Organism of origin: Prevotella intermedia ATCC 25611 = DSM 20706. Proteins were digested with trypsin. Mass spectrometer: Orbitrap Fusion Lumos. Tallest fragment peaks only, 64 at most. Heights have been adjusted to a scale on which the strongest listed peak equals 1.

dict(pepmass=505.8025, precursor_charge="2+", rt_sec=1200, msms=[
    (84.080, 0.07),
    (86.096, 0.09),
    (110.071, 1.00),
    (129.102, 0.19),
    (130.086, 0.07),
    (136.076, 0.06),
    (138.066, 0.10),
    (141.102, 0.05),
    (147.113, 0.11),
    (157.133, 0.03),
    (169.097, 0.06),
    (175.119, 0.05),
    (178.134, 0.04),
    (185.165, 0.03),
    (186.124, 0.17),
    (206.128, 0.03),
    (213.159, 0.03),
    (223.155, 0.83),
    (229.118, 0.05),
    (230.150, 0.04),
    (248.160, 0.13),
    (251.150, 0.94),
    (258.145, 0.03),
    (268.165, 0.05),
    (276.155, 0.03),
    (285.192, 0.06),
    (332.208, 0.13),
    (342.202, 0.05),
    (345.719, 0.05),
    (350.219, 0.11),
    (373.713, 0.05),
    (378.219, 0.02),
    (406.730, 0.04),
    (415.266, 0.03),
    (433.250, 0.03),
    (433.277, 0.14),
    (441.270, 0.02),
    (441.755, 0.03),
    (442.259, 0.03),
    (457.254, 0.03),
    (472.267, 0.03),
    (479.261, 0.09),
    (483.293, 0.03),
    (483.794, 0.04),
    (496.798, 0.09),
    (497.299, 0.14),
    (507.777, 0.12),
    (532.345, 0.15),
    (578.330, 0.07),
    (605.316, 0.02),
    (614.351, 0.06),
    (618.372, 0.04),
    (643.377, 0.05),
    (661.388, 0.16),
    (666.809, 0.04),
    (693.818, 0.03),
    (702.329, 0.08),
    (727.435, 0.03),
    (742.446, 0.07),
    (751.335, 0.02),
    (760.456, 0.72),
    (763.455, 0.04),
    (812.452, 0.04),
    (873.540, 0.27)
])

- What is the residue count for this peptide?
  8 residues long.

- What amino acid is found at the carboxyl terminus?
  The residue is lysine (K).

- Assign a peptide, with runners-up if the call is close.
  1) HLVEVK[Carbamidomethyl]TK (strong)

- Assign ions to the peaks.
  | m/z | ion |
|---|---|
| 84.080 | Imm-K-NH3 |
| 86.096 | Imm-L/I |
| 110.071 | Imm-H |
| 129.102 | y1-H2O |
| 130.086 | y1-NH3 |
| 147.113 | y1 |
| 185.165 | internal LV-CO |
| 213.159 | internal LV |
| 223.155 | a2 |
| 229.118 | internal VE |
| 230.150 | y2-H2O |
| 248.160 | y2 |
| 251.150 | b2 |
| 285.192 | internal VK[Carbamidomethyl] |
| 332.208 | b3-H2O |
| 342.202 | internal LVE |
| 350.219 | b3 |
| 373.713 | b6-NH3++ |
| 415.266 | y3-H2O |
| 433.277 | y3 |
| 441.270 | internal LVEV |
| 479.261 | b4 |
| 496.798 | precursor-H2O++ |
| 532.345 | y4 |
| 578.330 | b5 |
| 643.377 | y5-H2O |
| 661.388 | y5 |
| 742.446 | y6-H2O |
| 760.456 | y6 |
| 873.540 | y7 |

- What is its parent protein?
  Uncharacterized protein (CTM46_03220, A0A2D3LJ10), residues 105 to 112 (other genes whose proteins hold it: 9).